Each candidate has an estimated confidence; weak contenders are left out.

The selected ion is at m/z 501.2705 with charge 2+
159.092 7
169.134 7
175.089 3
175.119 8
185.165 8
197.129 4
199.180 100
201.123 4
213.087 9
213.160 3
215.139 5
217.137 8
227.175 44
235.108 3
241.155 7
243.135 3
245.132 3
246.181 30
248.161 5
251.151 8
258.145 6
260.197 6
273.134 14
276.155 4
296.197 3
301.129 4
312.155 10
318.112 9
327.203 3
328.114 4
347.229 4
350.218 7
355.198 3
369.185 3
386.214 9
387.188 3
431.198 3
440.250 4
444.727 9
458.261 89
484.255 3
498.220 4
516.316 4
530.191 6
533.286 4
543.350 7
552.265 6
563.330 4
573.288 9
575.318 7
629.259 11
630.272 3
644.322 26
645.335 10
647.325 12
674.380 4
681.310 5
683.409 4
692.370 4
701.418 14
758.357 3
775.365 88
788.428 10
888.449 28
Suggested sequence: ILMADPDVK
How sure: near certain, 99%
Calculated monoisotopic mass: 1000.5263 Da
Precursor mass error: +0.1 ppm
Share of listed intensity explained: 64%
Bond coverage: 6 of 8
Taxon: Aquifex aeolicus
Observed mass: 1000.526 Da
Order not shown by the fragments: P6-D7, V8-K9
Assignments:
m/z 199.180: a2
m/z 213.087: DP internal
m/z 217.137: LM-28 internal
m/z 227.175: b2
m/z 245.132: LM internal
m/z 246.181: y2
m/z 312.155: PDV internal
m/z 318.112: MAD internal
m/z 328.114: DPD internal
m/z 431.198: LMAD internal
m/z 440.250: y4-18
m/z 444.727: y8^2+
m/z 458.261: y4
m/z 573.288: y5
m/z 644.322: y6
m/z 775.365: y7
m/z 888.449: y8
Probable co-eluting peptide: LHVVNEEEFEEK (3+), giving b2 251.151, y2 276.155, b3 350.218, y4 552.265, b5 563.330, y5 681.310, b6 692.370

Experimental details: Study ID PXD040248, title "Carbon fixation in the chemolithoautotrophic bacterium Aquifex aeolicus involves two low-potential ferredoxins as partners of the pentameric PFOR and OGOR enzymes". Species sampled: Aquifex aeolicus. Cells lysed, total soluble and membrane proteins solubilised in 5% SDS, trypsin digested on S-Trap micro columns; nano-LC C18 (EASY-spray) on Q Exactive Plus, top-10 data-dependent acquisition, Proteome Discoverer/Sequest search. Conditions of this sample: strain: VF5; material: cells; medium: SME mineral medium with thiosulfate under H2/CO2; time: late exponential phase; extract: total protein extract (5% SDS), S-Trap digestion. Protein digestion was performed with trypsin. Dissociation method: HCD.